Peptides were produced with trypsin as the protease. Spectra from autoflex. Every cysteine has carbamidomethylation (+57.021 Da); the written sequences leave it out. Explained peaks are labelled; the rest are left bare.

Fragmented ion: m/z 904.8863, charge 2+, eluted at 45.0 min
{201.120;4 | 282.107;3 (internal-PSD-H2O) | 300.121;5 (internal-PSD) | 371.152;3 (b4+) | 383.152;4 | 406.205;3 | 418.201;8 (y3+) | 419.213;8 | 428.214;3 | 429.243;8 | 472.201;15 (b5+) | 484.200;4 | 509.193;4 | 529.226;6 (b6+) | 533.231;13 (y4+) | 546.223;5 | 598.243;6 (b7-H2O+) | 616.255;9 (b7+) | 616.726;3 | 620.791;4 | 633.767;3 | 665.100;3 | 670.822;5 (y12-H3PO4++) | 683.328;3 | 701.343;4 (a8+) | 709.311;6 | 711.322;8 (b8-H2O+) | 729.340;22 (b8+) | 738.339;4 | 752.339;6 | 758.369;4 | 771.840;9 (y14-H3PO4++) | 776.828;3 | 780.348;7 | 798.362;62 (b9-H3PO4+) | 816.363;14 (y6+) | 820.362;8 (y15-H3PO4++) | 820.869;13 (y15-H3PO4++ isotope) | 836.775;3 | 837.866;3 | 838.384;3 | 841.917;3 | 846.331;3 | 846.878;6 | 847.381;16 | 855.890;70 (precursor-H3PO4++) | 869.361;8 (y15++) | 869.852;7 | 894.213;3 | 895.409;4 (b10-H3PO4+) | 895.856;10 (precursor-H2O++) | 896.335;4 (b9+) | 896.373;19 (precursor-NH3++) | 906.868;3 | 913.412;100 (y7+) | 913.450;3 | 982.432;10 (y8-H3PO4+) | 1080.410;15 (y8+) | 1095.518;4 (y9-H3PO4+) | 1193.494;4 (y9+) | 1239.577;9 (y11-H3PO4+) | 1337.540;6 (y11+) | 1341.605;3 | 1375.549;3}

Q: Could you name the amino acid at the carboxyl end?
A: The residue is arginine (R).

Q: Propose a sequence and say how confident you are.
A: APSDTGSLS[Phospho]PPWDQDR
Match confidence: almost certain

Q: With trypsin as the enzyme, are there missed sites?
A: No missed sites.